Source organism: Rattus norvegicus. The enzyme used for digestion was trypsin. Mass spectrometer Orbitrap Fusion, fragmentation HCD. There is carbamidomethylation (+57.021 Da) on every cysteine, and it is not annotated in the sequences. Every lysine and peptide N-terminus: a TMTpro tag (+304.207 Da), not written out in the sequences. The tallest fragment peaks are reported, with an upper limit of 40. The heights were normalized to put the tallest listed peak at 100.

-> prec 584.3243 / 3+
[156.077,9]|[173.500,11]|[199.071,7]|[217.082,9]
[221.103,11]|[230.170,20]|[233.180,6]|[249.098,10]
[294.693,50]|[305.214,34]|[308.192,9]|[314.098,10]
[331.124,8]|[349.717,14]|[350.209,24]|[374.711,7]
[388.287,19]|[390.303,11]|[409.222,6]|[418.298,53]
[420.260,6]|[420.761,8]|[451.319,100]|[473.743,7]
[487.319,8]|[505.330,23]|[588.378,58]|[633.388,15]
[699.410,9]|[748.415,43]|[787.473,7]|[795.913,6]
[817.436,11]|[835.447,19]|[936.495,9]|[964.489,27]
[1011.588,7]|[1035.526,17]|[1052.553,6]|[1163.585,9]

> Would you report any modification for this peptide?
No, none to report.

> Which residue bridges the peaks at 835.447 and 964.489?
The spacing comes out at 129.042. That corresponds to glutamate (E), residue mass 129.043.

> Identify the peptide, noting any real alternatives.
LSQDSEAQHK
Confidence: 99%

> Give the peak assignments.
ion	m/z
SE-H2O internal	199.07
SE internal	217.08
y2++	294.69
tag ion	305.21
SQD internal	331.12
y3-NH3++	350.21
a1	390.30
b1	418.30
y1	451.32
b2-H2O	487.32
b2	505.33
y2	588.38
b3	633.39
y3-NH3	699.41
b4	748.42
y4	787.47
b5-H2O	817.44
b5	835.45
a6	936.50
b6	964.49
b7	1035.53
b8	1163.59

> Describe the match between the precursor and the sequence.
The calculated m/z is 584.3242, so the error is +0.2 ppm.

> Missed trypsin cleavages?
Zero.

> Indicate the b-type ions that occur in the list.
b1, b2, b3, b4, b5, b6, b7 and b8.